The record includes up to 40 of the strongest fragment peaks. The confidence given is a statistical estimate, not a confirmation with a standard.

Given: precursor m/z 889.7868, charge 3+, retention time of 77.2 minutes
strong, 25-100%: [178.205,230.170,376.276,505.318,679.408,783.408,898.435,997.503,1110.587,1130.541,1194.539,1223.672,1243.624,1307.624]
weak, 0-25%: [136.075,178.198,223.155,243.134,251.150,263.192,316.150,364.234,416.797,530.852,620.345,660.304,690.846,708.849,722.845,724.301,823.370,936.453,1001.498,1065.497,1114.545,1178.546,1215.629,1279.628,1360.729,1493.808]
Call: [TMT6plex]-ESM[Dioxidation]DVLEELHILVDYDEK[TMT6plex] (confidence 0.85)
Modifications: a TMT 6/10/11-plex tag on the N-terminus, dioxidation on M3 and a TMT 6/10/11-plex tag on K18
Chemical formula: C111[13C]8H189N23[15N]2O41S
Calculated mass: 2666.3403 Da
Mass error: -0.6 ppm
Cleavages seen: 14 of 17
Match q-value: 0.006
Source protein: 4-hydroxyphenylpyruvate dioxygenase (Hpd, P49429)
Location: 312-329
Species: Mus musculus
Neutral mass: 2666.339 Da
Peak labels: {"y1": 376.276, "y2": 505.318, "y3": 620.345, "y4": 783.408, "y5": 898.435, "y6": 997.503, "y7": 1110.587, "y8": 1223.672, "y9": 1360.729, "b4": 724.301, "b5": 823.370, "b6": 936.453, "b7": 1065.497, "b8": 1194.539, "b9": 1307.624, "b10^2+": 722.845, "a9": 1279.628, "int. LH-CO": 223.155, "int. LE": 243.134, "int. LH": 251.150, "int. LHI": 364.234, "immonium Y": 136.075, "tag ion": 230.170}

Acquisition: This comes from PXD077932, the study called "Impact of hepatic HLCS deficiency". The sample derives from Mus musculus. Conditions of this sample: run type: fraction series; material: liver; genotype: Hlcs floxed; time: 24 h fasted; tmt mix: eGFP-injected control and iCre-injected Hlcs liver knockout; fraction: 24. Protease for the digest: trypsin. Tandem mass spectra were obtained on Orbitrap Fusion Lumos by means of HCD fragmentation.